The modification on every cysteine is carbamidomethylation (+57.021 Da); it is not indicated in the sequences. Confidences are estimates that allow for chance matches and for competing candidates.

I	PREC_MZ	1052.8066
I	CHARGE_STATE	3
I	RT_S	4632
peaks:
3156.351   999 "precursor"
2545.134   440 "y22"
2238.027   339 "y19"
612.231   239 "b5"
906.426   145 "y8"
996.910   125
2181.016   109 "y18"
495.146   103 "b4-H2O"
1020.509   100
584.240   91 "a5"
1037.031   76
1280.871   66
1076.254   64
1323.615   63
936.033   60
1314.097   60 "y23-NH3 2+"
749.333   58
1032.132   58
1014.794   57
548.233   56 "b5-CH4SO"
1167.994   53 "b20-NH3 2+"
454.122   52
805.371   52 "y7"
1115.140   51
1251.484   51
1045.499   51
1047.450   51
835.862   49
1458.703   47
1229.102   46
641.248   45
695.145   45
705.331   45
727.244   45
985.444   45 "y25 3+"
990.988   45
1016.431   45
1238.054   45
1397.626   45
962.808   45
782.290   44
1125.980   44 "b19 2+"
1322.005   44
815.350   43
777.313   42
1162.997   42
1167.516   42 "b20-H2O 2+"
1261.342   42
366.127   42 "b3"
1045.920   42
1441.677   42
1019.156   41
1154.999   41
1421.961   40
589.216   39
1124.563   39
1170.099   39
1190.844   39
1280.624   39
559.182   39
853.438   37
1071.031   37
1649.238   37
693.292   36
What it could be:
  SDYM(+15.99)VGSYGPRPNEEYEFLTTMEEAPK [highly likely, 90%]
Mods: oxidation on M4 | Chemical formula: C138H202N32O49S2 | Calculated mass: 3155.3740 Da | Precursor error: +7.6 ppm | Share of listed intensity explained: 55% | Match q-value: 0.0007 | Stretches of unproven order: S1-D2, M4-V5, G6-Y8, P10-L19, T21-K27

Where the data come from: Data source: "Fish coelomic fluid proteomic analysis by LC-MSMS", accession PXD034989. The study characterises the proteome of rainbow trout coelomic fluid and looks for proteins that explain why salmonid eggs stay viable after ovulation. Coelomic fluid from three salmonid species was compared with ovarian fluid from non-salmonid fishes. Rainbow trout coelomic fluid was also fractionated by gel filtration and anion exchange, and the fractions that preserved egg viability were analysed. The protease here was trypsin. The experiment used timsTOF Pro as its mass spectrometer.